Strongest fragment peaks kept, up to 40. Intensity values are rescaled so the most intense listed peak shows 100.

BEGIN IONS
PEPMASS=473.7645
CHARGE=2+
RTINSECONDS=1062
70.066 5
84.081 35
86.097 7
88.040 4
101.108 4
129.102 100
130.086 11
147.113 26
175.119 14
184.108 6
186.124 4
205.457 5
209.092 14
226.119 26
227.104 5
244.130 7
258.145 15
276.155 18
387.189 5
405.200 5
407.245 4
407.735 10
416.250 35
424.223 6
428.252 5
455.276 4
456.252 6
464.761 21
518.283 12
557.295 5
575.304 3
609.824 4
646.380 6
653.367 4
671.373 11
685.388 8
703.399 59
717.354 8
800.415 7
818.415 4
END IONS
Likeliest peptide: DKGKLEEK (confident, 99%)
Chemical formula: C40H71N11O15
Monoisotopic mass: 945.5131 Da
Cleavages seen: 7 of 7
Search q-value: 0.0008
Organism: Homo sapiens
Measured neutral mass: 945.514 Da
Peak identities: {"y1": 147.113, "y2": 276.155, "y3": 405.200, "y4": 518.283, "y5": 646.380, "y6": 703.399, "y7++": 416.250, "b2": 244.130, "b6": 671.373, "b7": 800.415, "y1-H2O": 129.102, "y1-NH3": 130.086, "y2-H2O": 258.145, "y3-H2O": 387.189, "y6-H2O": 685.388, "y7-H2O++": 407.245, "y7-NH3++": 407.735, "b2-H2O": 226.119, "b2-NH3": 227.104, "b6-H2O": 653.367, "a1": 88.040, "p-H2O++": 464.761, "int KG": 186.124, "int GKLE": 428.252, "Imm-K-NH3": 84.081, "Imm-L/I": 86.097, "Imm-K": 101.108}

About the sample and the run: Material from Homo sapiens was analysed. The digestion used trypsin. Data were collected with HCD fragmentation on Q Exactive HF.